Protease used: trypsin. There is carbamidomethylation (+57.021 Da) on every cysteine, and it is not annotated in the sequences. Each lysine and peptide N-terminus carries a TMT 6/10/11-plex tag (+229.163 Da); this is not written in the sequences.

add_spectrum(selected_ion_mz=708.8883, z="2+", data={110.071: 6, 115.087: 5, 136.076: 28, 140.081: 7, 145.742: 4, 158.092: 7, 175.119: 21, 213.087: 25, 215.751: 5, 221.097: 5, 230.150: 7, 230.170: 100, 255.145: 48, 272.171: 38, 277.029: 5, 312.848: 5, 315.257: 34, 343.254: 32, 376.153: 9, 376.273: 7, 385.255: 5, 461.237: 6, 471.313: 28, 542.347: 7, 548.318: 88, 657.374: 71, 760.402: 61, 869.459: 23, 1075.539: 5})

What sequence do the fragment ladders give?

With a charge of 2+, the precursor at m/z 708.8883 amounts to 1415.762 Da as a neutral molecule.

y series, C-terminal residue first, counted from water plus a proton (19.018):
y1 175.119: +156.101 = R
y2 272.171: +97.052 = P
y3 385.255: +113.084 = L/I
y4 548.318: +163.063 = Y
y6 760.402: +212.084 = perhaps D + P (order unknown)
Gap between the last y ion and the whole peptide (MH+): 656.37 = an unassigned stretch

b series, N-terminal residue first, counted from a proton (1.007):
b1 343.254: +342.247 = L/I with the terminal +229.16
b2 471.313: +128.059 = Q
b3 542.347: +71.034 = A
b4 657.374: +115.027 = D
b6 869.459: +212.085 = perhaps D + P (order unknown)

Reading, N- to C-terminus: LQAD(212.085 Da)YLPR (unresolved stretches are given as masses). Any L could be I.

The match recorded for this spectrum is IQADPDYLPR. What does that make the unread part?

Gap 212.085 -> PD (212.080)
Whole peptide: calculated 1415.761 Da, measured 1415.762.

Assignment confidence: 99%
Labelled peaks: [(175.119, "y1"), (272.171, "y2"), (385.255, "y3"), (548.318, "y4"), (760.402, "y6"), (343.254, "b1"), (471.313, "b2"), (542.347, "b3"), (657.374, "b4"), (869.459, "b6"), (158.092, "y1-NH3"), (255.145, "y2-NH3"), (315.257, "a1"), (213.087, "DP internal"), (376.153, "PDY internal"), (136.076, "imm Y"), (230.170, "cleaved tag")]